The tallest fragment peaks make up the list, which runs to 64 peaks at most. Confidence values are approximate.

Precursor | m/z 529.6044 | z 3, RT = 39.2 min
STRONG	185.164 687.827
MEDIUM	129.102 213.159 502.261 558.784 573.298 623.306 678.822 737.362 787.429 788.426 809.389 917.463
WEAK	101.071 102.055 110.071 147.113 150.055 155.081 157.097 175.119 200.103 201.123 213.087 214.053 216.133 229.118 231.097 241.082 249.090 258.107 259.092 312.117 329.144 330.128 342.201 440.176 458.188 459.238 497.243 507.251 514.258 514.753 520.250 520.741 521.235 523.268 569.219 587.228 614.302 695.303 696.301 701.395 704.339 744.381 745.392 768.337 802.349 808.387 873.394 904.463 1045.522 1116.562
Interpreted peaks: [(185.164, "a2"), (687.827, "y12^2"), (213.159, "b2"), (737.362, "y13^2"), (788.426, "y7"), (502.261, "y4"), (678.822, "y12-H2O^2"), (573.298, "y5"), (558.784, "y10^2"), (623.306, "y11^2"), (917.463, "y8"), (175.119, "y1"), (701.395, "y6"), (259.092, "internal EE"), (200.103, "internal AQ"), (523.268, "y9^2"), (329.144, "internal EAQ"), (1045.522, "y9"), (1116.562, "y10"), (101.071, "imm(Q)"), (312.117, "internal EEA-H2O"), (102.055, "imm(E)"), (514.753, "y9-NH3^2"), (614.302, "y11-H2O^2"), (229.118, "internal VE"), (514.258, "y9-H2O^2"), (458.188, "internal EEAQ"), (330.128, "internal EEA"), (258.107, "internal QE"), (231.097, "internal TE"), (201.123, "internal VE-CO"), (342.201, "b3"), (241.082, "internal EE-H2O"), (216.133, "internal SK"), (459.238, "y8^2"), (213.087, "internal TE-H2O")]
Proposed sequence: LVEEAQESKAPTER (0.99)
Theoretical neutral mass: 1585.7948 Da | Share of listed intensity explained: 79%

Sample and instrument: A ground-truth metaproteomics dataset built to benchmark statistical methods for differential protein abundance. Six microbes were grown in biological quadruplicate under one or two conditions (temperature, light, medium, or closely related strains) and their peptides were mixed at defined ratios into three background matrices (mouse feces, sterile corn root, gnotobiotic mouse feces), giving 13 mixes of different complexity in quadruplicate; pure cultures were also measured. Proteolytic enzyme: trypsin. MS/MS on Orbitrap Exploris 480, fragmentation by HCD.